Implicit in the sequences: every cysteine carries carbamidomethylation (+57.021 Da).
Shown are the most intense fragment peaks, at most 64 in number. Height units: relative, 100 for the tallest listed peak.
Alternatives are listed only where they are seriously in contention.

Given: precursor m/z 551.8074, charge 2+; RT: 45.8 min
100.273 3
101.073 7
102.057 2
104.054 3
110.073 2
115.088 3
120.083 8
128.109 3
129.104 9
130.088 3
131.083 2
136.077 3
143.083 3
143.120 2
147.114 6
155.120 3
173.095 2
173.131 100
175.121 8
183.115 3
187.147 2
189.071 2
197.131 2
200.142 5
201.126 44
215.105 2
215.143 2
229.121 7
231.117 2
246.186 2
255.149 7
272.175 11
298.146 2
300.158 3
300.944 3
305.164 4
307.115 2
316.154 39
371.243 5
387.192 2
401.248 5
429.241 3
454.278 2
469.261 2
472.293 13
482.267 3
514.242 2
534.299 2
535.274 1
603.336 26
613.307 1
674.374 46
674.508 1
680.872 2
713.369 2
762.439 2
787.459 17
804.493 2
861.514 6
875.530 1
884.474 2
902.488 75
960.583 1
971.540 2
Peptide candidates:
* TVDIAMTVPR | 0.99
Modifications: none; Elemental formula: C47H83N13O15S; Calculated monoisotopic mass: 1101.5852 Da; Error: +13.6 ppm; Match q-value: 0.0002; Observed mass: 1101.600 Da; Stretches of unproven order: T1-V2
Annotated peaks: Imm-M 104.054, a2 173.131, y1 175.121, b2-H2O 183.115, int VP 197.131, b2 201.126, int VD 215.105, int DI 229.121, y2-NH3 255.149, y2 272.175, b3-H2O 298.146, int DIA 300.158, b3 316.154, y3 371.243, a4 401.248, b4 429.241, y4-H2O 454.278, y4 472.293, b5-H2O 482.267, y5 603.336, b6-H2O 613.307, y6 674.374, y7 787.459, y8-H2O 884.474, y8 902.488

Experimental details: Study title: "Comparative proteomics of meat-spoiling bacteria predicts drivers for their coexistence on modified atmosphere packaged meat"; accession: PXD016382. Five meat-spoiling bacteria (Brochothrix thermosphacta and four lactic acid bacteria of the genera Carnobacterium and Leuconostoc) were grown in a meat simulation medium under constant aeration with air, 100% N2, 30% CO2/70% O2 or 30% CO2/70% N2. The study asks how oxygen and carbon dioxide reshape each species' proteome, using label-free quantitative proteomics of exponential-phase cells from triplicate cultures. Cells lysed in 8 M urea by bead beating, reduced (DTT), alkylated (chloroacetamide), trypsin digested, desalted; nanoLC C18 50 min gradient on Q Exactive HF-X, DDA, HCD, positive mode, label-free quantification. Experimental condition: material: bacterial cells; medium: meat simulation medium; time: exponential growth phase. The digesting enzyme was trypsin. How were the spectra acquired? On Q Exactive HF-X, using HCD.